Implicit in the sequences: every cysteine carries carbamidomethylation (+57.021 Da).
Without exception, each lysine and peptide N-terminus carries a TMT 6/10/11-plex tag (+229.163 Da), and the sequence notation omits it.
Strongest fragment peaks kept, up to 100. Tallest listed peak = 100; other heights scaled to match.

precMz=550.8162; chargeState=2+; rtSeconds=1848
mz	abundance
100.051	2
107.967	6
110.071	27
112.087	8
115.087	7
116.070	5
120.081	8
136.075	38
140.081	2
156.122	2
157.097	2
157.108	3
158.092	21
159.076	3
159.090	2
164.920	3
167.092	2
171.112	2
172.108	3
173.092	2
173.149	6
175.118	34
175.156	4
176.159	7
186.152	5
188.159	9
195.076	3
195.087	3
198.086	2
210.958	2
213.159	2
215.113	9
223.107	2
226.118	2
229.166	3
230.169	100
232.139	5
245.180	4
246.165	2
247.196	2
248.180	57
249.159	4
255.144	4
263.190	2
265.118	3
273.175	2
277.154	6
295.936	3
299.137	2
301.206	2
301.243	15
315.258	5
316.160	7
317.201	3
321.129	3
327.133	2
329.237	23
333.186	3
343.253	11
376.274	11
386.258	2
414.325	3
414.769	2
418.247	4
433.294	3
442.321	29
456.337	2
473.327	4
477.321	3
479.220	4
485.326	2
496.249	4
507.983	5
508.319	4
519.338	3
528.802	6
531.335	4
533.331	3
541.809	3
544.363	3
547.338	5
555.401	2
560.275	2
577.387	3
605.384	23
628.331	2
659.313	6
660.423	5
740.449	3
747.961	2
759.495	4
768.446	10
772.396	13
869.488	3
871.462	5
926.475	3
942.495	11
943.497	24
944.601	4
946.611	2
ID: VLYYTGR (near certain, 99%)
Mods: only the fixed ones; Precursor mass error: -4.6 ppm; Intensity explained: 49%; Cleavages seen: 6 of 6; Source protein: Elongation factor G, mitochondrial (Gfm1, Q8K0D5); Residues: 67-73; Measured neutral mass: 1099.618 Da
Peaks accounted for:
230.169,whole tag
136.075,immonium Y
175.118,y1
442.321,b2
329.237,b1
605.384,b3
158.092,y1-17
301.243,a1
772.396,y6
768.446,b4
215.113,y2-17
112.087,immonium R-17
316.160,y3-17
659.313,y5
232.139,y2
479.220,y4-17
496.249,y4
333.186,y3
414.325,a2
740.449,a4
157.108,y1-18
541.809,prec-18^2+
577.387,a3
869.488,b5

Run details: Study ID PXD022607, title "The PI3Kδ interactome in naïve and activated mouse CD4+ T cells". The sample derives from Mus musculus. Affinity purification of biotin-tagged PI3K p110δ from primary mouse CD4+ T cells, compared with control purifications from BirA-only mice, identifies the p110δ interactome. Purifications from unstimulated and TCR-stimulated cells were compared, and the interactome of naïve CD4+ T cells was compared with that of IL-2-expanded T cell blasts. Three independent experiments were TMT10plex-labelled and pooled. Experimental condition: material: CD4+ T cell blasts; extract: streptavidin affinity purification; mixed: p110δ-AviTag vs control pull-down, unstimulated vs TCR-stimulated. Proteolytic enzyme: trypsin. The instrument was Q Exactive Plus, and the fragmentation method was HCD.